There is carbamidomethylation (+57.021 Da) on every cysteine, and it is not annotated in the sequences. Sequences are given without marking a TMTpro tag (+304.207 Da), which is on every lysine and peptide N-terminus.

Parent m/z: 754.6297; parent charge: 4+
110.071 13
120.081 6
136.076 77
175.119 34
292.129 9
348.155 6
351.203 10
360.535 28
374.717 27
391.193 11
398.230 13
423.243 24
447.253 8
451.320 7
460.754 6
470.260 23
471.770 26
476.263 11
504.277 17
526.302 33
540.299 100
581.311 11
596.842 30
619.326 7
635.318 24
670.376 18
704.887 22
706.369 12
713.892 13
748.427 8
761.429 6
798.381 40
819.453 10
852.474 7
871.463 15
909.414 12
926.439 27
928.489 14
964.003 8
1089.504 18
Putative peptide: RSEAPPHIFSISDNAYQYMLTDR (firm, 99%)
Modifications: only the fixed ones | Theoretical neutral mass: 3014.4881 Da | Precursor mass error: +0.5 ppm | Share of listed intensity explained: 86% | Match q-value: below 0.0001 | Observed mass: 3014.490 Da | Residues the ladder does not order: R1-A4, I11-D13, T21-D22
Annotation: 110.071: imm H, 120.081: imm F, 136.076: imm Y, 175.119: y1, 292.129: internal YQ, 360.535: b7^3+, 374.717: b4^2+, 391.193: y3, 398.230: b8^3+, 423.243: b5^2+, 447.253: b9^3+, 471.770: b6^2+, 476.263: b10^3+, 504.277: y4, 540.299: b7^2+, 581.311: b13^3+, 596.842: b8^2+, 619.326: b14^3+, 635.318: y5, 670.376: b9^2+, 704.887: b10-18^2+, 713.892: b10^2+, 748.427: b4, 761.429: b11-18^2+, 798.381: y6, 871.463: b13^2+, 909.414: y7-17, 926.439: y7, 928.489: b14^2+, 964.003: b15^2+, 1089.504: y8

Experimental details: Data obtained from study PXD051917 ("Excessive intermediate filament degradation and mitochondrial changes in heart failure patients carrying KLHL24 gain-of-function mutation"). Origin (species): Homo sapiens. Digest: trypsin. Fragmentation: HCD; instrument: Orbitrap Exploris 480.